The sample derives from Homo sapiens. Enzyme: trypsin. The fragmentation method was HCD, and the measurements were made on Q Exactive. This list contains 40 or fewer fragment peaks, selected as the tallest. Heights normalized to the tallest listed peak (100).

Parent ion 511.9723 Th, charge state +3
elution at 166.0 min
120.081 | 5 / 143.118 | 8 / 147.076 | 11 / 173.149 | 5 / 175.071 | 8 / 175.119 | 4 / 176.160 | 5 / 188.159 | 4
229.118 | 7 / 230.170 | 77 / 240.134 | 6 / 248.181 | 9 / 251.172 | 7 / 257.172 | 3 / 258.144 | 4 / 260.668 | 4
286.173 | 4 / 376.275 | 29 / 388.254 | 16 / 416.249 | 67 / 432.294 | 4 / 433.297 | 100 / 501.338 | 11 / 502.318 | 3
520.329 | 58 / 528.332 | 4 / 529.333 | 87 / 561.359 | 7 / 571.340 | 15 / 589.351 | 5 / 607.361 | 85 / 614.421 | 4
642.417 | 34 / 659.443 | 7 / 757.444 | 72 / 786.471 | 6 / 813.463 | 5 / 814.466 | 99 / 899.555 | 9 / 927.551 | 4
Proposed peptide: (+229.16)-WLLDGISSGK(+229.16)
Match probability: 99%
Modified residues: a TMT 6/10/11-plex tag on the N-terminus and a TMT 6/10/11-plex tag on K10
Mass error: -1.1 ppm
Share of listed intensity explained: 90%
Bond coverage: 9 of 9
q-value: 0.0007
From protein: Palmdelphin (PALMD, Q9NP74)
Residues: 50-59
Species: Homo sapiens
Annotated peaks:
147.076	internal-SS-CO
175.071	internal-SS
229.118	internal-LD
230.170	tag ion
240.134	internal-GIS-H2O
258.144	internal-GIS
260.668	y3++
376.275	y1
388.254	a1
416.249	b1
433.297	y2
501.338	a2
502.318	y3-H2O
520.329	y3
529.333	b2
589.351	y4-H2O
607.361	y4
614.421	a3
642.417	b3
757.444	b4
786.471	a5
814.466	b5
899.555	a6
927.551	b6